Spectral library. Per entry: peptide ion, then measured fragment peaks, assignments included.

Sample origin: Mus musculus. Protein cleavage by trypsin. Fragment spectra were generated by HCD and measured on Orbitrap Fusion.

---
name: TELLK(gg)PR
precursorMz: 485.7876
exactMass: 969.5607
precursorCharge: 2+
mz_values: [869.5215, 851.5140, 742.4069, 740.4788, 727.4037, 723.4515, 627.3942, 626.4398, 616.3335, 614.3260, 570.3730, 514.3096, 497.2837, 470.2287, 469.3138, 457.2763, 384.2249, 370.7414, 356.2297, 344.1815, 326.1715, 314.1995, 308.6680, 272.1717, 271.1403, 260.1969, 255.1451, 244.1654, 243.1402, 231.0975, 227.1757, 215.1385, 213.0868, 203.1027, 200.1390, 199.1805, 187.0713, 185.0919, 175.1190, 170.0451, 168.0656, 159.0764, 158.0806, 147.1127, 140.0706, 136.0758, 129.1023]
intensity_values: [9, 2, 1, 100, 1, 2, 72, 1, 6, 6, 1, 41, 3, 1, 7, 2, 1, 2, 2, 11, 2, 2, 1, 33, 3, 2, 5, 2, 1, 52, 4, 2, 2, 48, 1, 5, 1, 6, 7, 2, 6, 2, 1, 2, 7, 1, 5]
assignment: ["y6", "y6-H2O", null, "y5", null, "y5-NH3", "y4", null, null, null, null, "y3", "y3-NH3", null, "LLK(gg) internal", null, null, "y5²⁺", "LK(gg) internal", "b3", "b3-H2O", "y4²⁺", null, "y2", null, null, "y2-NH3", null, null, "b2", "LL internal", null, "b2-H2O", "a2", null, "LL-CO internal", null, null, "y1", null, null, null, null, null, null, null, null]
Estimated probability: 0.99